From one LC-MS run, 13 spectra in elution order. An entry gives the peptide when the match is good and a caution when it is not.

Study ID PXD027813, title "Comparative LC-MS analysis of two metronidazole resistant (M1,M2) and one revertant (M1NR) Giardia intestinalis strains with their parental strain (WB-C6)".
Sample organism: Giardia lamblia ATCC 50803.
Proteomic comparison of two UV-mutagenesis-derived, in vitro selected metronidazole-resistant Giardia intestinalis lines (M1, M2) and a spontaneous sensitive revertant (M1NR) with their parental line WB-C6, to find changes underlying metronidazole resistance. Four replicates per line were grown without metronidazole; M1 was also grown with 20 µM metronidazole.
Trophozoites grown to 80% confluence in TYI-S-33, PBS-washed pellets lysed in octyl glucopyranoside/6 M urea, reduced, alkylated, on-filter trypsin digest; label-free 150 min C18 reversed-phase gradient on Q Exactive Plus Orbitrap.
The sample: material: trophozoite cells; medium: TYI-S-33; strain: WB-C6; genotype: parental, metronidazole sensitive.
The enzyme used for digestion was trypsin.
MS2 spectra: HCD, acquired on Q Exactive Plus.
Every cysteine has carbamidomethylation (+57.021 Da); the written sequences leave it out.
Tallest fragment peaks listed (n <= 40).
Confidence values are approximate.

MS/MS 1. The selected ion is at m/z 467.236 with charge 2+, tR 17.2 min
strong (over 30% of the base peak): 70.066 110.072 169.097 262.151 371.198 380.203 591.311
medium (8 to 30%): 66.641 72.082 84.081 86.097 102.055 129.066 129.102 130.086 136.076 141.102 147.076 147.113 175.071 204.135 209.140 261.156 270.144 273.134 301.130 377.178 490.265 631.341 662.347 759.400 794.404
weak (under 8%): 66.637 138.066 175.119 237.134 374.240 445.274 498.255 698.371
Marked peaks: 84.081 K-NH3 immonium, 86.097 L/I immonium, 110.072 H immonium, 129.102 y1-H2O, 130.086 y1-NH3, 136.076 Y immonium, 147.113 y1, 204.135 y2, 261.156 y3, 273.134 a2, 301.130 b2, 374.240 y4, 445.274 y5, 631.341 y7, 794.404 y8
Assignment: HYADALGGK via the M+2 peak - 0.90
Calculated monoisotopic mass: 930.4559 Da | Share of listed intensity explained: 36% | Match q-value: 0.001 | Observed mass: 932.457 Da (M+2 peak)

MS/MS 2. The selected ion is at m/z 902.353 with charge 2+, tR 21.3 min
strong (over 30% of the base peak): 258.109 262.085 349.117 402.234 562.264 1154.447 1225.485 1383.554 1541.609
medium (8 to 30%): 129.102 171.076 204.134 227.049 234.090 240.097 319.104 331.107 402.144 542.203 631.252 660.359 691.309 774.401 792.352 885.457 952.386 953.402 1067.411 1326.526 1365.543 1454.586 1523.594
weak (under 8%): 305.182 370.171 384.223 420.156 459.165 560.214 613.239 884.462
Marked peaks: 129.102 y1-H2O, 204.134 y2, 234.090 a2, 262.085 b2, 305.182 y3, 319.104 internal CSA, 331.107 b3-H2O, 349.117 b3, 384.223 y4-H2O, 402.144 b4-H2O, 402.234 y4, 420.156 b4, 459.165 b5-H2O, 560.214 b6-H2O, 562.264 y5, 613.239 y11²⁺, 631.252 b7-H2O, 691.309 y6, 792.352 y7, 952.386 y8, 1067.411 y9, 1154.447 y10, 1225.485 y11, 1326.526 y12, 1365.543 y13-H2O, 1383.554 y13, 1454.586 y14, 1523.594 y15-H2O, 1541.609 y15
Assignment: TCSAGTASDCTECPTGK via the M+1 peak - 0.99
Calculated monoisotopic mass: 1801.6917 Da | Share of listed intensity explained: 84% | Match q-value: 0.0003 | Observed mass: 1802.691 Da (M+1 peak)

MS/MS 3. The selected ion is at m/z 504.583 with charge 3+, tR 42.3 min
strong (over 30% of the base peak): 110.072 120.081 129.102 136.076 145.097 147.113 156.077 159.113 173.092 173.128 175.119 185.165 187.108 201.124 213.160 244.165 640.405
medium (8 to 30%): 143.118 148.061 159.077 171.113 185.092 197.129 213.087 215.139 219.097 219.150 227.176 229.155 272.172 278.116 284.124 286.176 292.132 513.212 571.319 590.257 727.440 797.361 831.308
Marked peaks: 110.072 H immonium, 159.113 a2, 175.119 y1, 187.108 b2, 272.172 y2, 571.319 y5
Assignment: SVMEHSTPADAIPR via the M+1 peak - 0.60 / something unlisted - 0.40
Observed mass: 1510.727 Da (M+1 peak)

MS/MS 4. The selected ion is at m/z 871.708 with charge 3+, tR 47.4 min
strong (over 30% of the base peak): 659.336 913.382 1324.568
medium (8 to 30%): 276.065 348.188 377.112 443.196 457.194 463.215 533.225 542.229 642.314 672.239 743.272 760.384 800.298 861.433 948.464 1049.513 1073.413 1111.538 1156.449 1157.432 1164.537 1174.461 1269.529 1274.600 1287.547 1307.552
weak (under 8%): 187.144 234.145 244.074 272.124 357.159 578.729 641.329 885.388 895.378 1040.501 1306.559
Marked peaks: 234.145 y2, 276.065 internal CD, 348.188 y3, 377.112 internal CDT, 457.194 b9²⁺, 463.215 y4, 578.729 b11-H2O²⁺, 641.329 y6-H2O, 642.314 y6-NH3, 659.336 y6, 672.239 b6, 743.272 b7, 760.384 y7, 800.298 b8, 861.433 y8, 885.388 a9, 895.378 b9-H2O, 913.382 b9, 948.464 y9, 1049.513 y10, 1073.413 b10, 1156.449 b11-H2O, 1164.537 y11, 1174.461 b11, 1269.529 b12-H2O, 1287.547 b12, 1306.559 y12-H2O, 1307.552 y12-NH3, 1324.568 y12
Assignment: GSHTCEAGICTICDTSTTPVDNSK via the M+2 peak - 0.99
Calculated monoisotopic mass: 2610.0996 Da | Share of listed intensity explained: 86% | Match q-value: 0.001 | Observed mass: 2612.102 Da (M+2 peak)

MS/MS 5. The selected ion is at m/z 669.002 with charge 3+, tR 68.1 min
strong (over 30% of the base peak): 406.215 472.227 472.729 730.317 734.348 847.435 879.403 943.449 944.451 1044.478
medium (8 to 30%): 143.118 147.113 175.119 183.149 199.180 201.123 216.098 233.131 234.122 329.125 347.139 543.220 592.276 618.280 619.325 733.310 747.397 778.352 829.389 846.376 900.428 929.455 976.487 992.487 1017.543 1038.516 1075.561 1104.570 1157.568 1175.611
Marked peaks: 147.113 y1, 216.098 internal ASG, 406.215 y3, 543.220 internal PCDAV, 619.325 y5, 730.317 b7, 734.348 y6, 829.389 b8, 847.435 y7, 900.428 b9, 929.455 b18²⁺, 1017.543 y9, 1044.478 b11, 1104.570 y10, 1157.568 b12, 1175.611 y11
Assignment: TGKPCDAVASGILDNVCVK via the M+1 peak - 0.99
Calculated monoisotopic mass: 2002.9816 Da | Share of listed intensity explained: 44% | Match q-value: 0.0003 | Observed mass: 2003.984 Da (M+1 peak)

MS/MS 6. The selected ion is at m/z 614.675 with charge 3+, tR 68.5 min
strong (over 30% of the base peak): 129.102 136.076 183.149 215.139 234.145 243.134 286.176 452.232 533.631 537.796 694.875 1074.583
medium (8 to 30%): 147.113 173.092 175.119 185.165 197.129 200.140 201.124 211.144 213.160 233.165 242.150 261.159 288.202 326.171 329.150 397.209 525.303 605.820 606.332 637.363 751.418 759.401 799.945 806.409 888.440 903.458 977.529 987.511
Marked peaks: 129.102 y1-H2O, 136.076 Y immonium, 147.113 y1, 173.092 y3-H2O²⁺, 215.139 a2, 234.145 y2, 243.134 b2, 326.171 internal PID, 397.209 internal PIDA, 525.303 internal PIDAK, 533.631 y14³⁺, 537.796 y9²⁺, 637.363 y11²⁺, 694.875 y12²⁺, 751.418 y13²⁺, 799.945 y14²⁺, 977.529 y8, 1074.583 y9
Assignment: LEPIDAKPPQLLYESK via the M+1 peak - 0.98
Calculated monoisotopic mass: 1839.9982 Da | Share of listed intensity explained: 59% | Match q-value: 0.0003 | Observed mass: 1841.003 Da (M+1 peak)

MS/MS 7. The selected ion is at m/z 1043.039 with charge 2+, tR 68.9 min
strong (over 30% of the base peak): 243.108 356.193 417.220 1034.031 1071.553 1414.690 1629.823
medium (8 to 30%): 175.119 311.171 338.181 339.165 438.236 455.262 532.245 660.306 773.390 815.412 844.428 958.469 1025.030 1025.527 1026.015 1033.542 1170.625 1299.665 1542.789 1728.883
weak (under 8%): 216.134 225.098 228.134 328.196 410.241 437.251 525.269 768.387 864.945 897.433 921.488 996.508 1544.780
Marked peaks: 175.119 y1, 216.134 internal SK, 225.098 b2-H2O, 228.134 internal NI, 243.108 b2, 328.196 a3, 338.181 b3-H2O, 339.165 b3-NH3, 356.193 b3, 417.220 y3, 437.251 b4-H2O, 438.236 b4-NH3, 455.262 b4, 525.269 b5-NH3, 532.245 y4, 660.306 y5, 768.387 b7-NH3, 773.390 y6, 815.412 y14²⁺, 844.428 y7, 864.945 y15²⁺, 897.433 b8-NH3, 921.488 y16²⁺, 958.469 y8, 996.508 b9-NH3, 1033.542 p-H2O²⁺, 1034.031 p-NH3²⁺, 1071.553 y9, 1170.625 y10, 1299.665 y11, 1414.690 y12, 1542.789 y13, 1629.823 y14, 1728.883 y15
Assignment: QNIVSKDEVLNALQDQNR via the M+1 peak - 0.99
Calculated monoisotopic mass: 2083.0658 Da | Share of listed intensity explained: 91% | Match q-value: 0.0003 | Observed mass: 2084.063 Da (M+1 peak)

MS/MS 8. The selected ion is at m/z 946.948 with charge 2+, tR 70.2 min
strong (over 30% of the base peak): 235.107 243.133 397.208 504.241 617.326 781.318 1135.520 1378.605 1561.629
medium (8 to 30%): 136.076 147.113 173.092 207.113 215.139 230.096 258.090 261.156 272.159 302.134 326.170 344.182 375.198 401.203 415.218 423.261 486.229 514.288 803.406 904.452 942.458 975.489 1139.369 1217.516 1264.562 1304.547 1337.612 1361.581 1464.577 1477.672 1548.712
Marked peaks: 147.113 y1, 173.092 internal TA, 215.139 a2, 243.133 b2, 261.156 y2, 272.159 internal TAV, 302.134 internal ETA, 326.170 b3-H2O, 344.182 b3, 375.198 y3, 397.208 b4-H2O, 401.203 internal ETAV, 415.218 b4, 486.229 y4-H2O, 504.241 y4, 514.288 b5, 617.326 y5, 803.406 y6, 904.452 y7, 975.489 y8, 1135.520 y9, 1264.562 y10, 1361.581 y11-NH3, 1378.605 y11, 1477.672 y12, 1548.712 y13
Assignment: IETAVNECATWLENNK via the M+1 peak - 0.99
Calculated monoisotopic mass: 1890.8782 Da | Share of listed intensity explained: 62% | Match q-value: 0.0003 | Observed mass: 1891.881 Da (M+1 peak)

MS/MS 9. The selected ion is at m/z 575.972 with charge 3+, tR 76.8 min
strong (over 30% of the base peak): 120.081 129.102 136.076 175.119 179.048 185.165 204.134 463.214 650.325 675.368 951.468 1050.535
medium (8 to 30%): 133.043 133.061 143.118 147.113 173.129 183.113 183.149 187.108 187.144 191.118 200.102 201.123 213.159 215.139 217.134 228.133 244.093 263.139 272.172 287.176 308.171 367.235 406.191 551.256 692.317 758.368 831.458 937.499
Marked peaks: 120.081 F immonium, 129.102 y1-H2O, 147.113 y1, 185.165 internal VL-CO, 187.108 y2-NH3, 200.102 internal QA, 204.134 y2, 213.159 internal VL, 244.093 b2, 308.171 internal AVH, 406.191 y4, 463.214 y5, 551.256 b5, 650.325 b6, 675.368 y7, 831.458 y9, 951.468 b9, 1050.535 b10
Assignment: DQAVHVPFGVVLGSDGK via the M+1 peak - 0.99
Calculated monoisotopic mass: 1723.8893 Da | Share of listed intensity explained: 58% | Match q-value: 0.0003 | Observed mass: 1724.894 Da (M+1 peak)

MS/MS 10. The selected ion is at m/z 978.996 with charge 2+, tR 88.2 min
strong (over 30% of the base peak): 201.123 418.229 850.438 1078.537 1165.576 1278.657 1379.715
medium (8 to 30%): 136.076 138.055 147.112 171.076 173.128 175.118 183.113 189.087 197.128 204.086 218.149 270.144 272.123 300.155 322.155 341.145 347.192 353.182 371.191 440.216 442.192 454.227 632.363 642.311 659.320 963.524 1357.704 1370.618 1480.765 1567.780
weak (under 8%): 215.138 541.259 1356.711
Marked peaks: 147.112 y1, 171.076 internal TS-H2O, 173.128 a2, 183.113 b2-H2O, 189.087 internal TS, 197.128 internal TL-H2O, 201.123 b2, 215.138 internal TL, 218.149 y2, 270.144 b3-H2O, 272.123 internal AEA, 347.192 y3, 371.191 b4-H2O, 418.229 y4, 632.363 y6, 850.438 y8, 963.524 y9, 1078.537 y10, 1165.576 y11, 1278.657 y12, 1379.715 y13, 1480.765 y14, 1567.780 y15
Assignment: VTSTSTTLSDISMTIAEAK via the M+1 peak - 0.99
Calculated monoisotopic mass: 1954.9769 Da | Share of listed intensity explained: 74% | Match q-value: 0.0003 | Observed mass: 1955.977 Da (M+1 peak)

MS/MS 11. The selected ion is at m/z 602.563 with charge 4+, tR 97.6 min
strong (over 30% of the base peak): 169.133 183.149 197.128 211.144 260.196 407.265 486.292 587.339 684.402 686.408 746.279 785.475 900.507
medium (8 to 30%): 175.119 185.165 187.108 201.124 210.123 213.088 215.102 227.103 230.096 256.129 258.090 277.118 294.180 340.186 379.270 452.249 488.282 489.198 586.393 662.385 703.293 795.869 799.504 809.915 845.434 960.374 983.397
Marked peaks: 169.133 a2, 183.149 internal PI-CO, 187.108 internal VD-CO, 197.128 b2, 201.124 internal VT, 211.144 internal PI, 213.088 internal PD, 215.102 internal VD, 227.103 internal PE, 230.096 internal PC-CO, 256.129 internal PGT, 258.090 internal PC, 260.196 y2, 277.118 internal FE, 294.180 b3, 340.186 internal PEL, 379.270 a4, 407.265 b4, 486.292 y4, 489.198 internal PDFE, 587.339 y5, 662.385 b7, 686.408 y6, 703.293 internal PDFEVD, 746.279 internal PCPDFE, 785.475 y7, 900.507 y8
Assignment: PVPIPGTPCPDFEVDVVTPELK via the M+1 peak - 0.90
Calculated monoisotopic mass: 2405.2188 Da | Share of listed intensity explained: 81% | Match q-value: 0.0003 | Observed mass: 2406.223 Da (M+1 peak)

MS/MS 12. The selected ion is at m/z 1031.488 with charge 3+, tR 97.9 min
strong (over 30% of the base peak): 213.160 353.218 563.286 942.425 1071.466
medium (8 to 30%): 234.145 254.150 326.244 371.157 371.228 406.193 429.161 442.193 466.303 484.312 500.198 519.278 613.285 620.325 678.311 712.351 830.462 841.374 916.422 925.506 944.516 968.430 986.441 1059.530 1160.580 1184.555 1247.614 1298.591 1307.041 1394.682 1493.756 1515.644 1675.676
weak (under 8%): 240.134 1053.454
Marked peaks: 234.145 y2, 406.193 y4, 429.161 internal PSDE, 500.198 internal PSDEA, 519.278 y5, 613.285 internal PSDEAI, 620.325 y6, 830.462 y8, 968.430 b10-H2O, 986.441 b10, 1059.530 y10, 1160.580 y11, 1247.614 y12, 1394.682 y13, 1493.756 y14
Assignment: VQEEGN(deam)GASIPSDEAIVFSTDNPITIGDSK via the M+1 peak - 0.85 / VQ(deam)EEGNGASIPSDEAIVFSTDNPITIGDSK via the M+1 peak - 0.05
Calculated monoisotopic mass: 3090.4517 Da | Share of listed intensity explained: 30% | Observed mass: 3091.442 Da (M+1 peak)

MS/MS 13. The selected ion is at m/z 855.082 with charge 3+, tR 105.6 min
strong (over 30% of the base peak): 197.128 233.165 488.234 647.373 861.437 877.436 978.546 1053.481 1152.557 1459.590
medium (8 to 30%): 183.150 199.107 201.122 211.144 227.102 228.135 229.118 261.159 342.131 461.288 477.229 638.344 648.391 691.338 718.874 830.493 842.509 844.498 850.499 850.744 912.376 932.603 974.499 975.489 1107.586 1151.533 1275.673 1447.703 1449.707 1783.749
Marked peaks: 233.165 a2, 261.159 b2, 342.131 internal PED, 461.288 internal PLLH, 488.234 y4, 912.376 y7, 1053.481 y17²⁺, 1151.533 y19²⁺, 1459.590 y12
Assignment: FIPVPLLHWPDSTFTYCPEDK via the M+1 peak - 0.80 / something unlisted - 0.20
Observed mass: 2562.224 Da (M+1 peak)